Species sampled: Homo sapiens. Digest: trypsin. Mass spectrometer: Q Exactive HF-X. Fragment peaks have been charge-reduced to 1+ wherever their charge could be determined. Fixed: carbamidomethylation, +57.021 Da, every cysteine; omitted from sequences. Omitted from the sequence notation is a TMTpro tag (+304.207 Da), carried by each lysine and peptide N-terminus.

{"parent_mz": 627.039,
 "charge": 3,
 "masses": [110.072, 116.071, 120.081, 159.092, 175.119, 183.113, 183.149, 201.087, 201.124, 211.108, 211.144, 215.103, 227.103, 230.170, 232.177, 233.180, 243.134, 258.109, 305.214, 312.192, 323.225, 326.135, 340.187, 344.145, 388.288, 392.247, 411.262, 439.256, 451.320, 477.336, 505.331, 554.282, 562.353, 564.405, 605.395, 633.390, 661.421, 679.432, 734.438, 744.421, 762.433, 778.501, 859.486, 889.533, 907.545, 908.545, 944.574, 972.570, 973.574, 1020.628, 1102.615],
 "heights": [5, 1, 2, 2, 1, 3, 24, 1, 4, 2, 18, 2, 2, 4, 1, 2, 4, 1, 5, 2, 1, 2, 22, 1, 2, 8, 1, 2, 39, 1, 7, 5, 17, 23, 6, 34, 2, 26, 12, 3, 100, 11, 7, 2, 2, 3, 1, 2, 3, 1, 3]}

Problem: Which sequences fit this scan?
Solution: SLGAEPLEVDLK
Match probability: 0.99

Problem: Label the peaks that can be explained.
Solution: 183.149 is PL-CO internal, 201.087 is AE internal, 211.144 is PL internal, 215.103 is VD internal, 227.103 is EP internal, 243.134 is LE internal, 258.109 is GAE internal, 305.214 is tag ion, 326.135 is EVD-H2O internal, 340.187 is EPL internal, 344.145 is EVD internal, 392.247 is b1, 439.256 is PLEV internal, 451.320 is y1, 477.336 is a2, 505.331 is b2, 554.282 is PLEVD internal, 562.353 is b3, 564.405 is y2, 605.395 is a4, 633.390 is b4, 661.421 is y3-H2O, 679.432 is y3, 734.438 is a5, 762.433 is b5, 778.501 is y4, 859.486 is b6, 889.533 is y5-H2O, 907.545 is y5, 944.574 is a7, 972.570 is b7, 1020.628 is y6

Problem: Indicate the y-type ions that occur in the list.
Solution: y1, y2, y3, y4, y5 and y6.

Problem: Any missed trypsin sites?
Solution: No missed sites.

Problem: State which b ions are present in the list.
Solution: b1, b2, b3, b4, b5, b6 and b7.

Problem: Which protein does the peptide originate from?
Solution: NAD(P) transhydrogenase, mitochondrial (NNT, Q13423), residues 268 to 279.